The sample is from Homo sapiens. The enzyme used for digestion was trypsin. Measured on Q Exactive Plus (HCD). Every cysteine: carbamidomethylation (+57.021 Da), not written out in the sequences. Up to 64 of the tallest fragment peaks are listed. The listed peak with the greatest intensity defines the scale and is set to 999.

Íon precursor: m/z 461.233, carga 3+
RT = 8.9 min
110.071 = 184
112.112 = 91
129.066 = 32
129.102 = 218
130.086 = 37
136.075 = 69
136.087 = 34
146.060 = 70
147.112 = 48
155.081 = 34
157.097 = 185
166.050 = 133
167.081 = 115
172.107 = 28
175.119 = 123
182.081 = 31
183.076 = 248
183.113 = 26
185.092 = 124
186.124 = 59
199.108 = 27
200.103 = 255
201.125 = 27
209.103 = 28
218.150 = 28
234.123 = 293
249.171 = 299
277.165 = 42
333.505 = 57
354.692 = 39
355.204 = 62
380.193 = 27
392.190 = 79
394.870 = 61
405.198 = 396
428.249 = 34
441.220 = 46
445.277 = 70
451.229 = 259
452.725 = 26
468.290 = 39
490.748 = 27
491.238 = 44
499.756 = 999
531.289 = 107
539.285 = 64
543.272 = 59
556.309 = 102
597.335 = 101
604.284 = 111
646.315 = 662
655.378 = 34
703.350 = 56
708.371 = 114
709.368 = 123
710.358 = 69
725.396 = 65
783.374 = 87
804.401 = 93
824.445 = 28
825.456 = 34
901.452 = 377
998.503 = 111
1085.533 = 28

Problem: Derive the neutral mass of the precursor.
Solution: Take the m/z, subtract 1.00728, multiply what remains by 3, and you get 1380.677 Da.

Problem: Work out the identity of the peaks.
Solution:
imm. H	110.07
imm. Y	136.08
PS-CO internal	157.10
PS-H2O internal	167.08
a2	172.11
y1	175.12
b2-NH3	183.08
TV-H2O internal	183.11
PS internal	185.09
PT internal	199.11
b2	200.10
TV internal	201.13
y10(3+)	394.87
y3	441.22
y7(2+)	451.23
y8-H2O(2+)	490.75
y8-NH3(2+)	491.24
y8(2+)	499.76
y9(2+)	543.27
y4	604.28
y5	703.35
y6	804.40
y7	901.45
y8	998.50
y9	1085.53

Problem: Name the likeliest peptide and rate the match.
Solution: AQPSPPTVYHER
Reliability: 99%